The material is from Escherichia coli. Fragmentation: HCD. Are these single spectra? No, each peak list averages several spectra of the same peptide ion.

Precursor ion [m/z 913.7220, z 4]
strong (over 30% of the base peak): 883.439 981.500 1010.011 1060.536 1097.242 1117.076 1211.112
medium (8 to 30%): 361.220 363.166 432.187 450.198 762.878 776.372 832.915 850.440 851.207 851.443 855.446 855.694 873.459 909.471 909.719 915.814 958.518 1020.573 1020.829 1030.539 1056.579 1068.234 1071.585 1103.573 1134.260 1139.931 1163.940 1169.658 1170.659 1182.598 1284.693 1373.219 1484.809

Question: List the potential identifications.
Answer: YAQSLTDKPVKGMLTGPVTILC[+57.0215]WSFPREDVSR - 99%

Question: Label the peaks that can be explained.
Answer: 361.220 y3, 363.166 b3, 432.187 b4-H2O, 450.198 b4, 776.372 y12++, 832.915 y13++, 850.440 y22+++, 883.439 y14++, 909.471 precursor-NH3++++, 909.719 precursor-NH3++++ M+1, 915.814 y24+++, 958.518 y25+++, 981.500 y16++, 1010.011 y17++, 1030.539 y27+++, 1060.536 y18++, 1068.234 y28+++, 1097.242 y29+++, 1103.573 b10, 1117.076 y19++, 1139.931 y30+++, 1182.598 y20++, 1211.112 y21++, 1373.219 y24++

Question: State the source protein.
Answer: 5-methyltetrahydropteroyltriglutamate--homocysteine methyltransferase (metE, P25665), residues 539 to 570.

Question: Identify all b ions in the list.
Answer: b3, b4 and b10.

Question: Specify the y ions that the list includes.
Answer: y3, y12, y13, y14, y16, y17, y18, y19, y20, y21, y22, y24, y25, y27, y28, y29 and y30.

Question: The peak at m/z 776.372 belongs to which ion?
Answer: That peak, m/z 776.372, is y12++: the last 12 residues (LCWSFPREDVSR), charge 2+.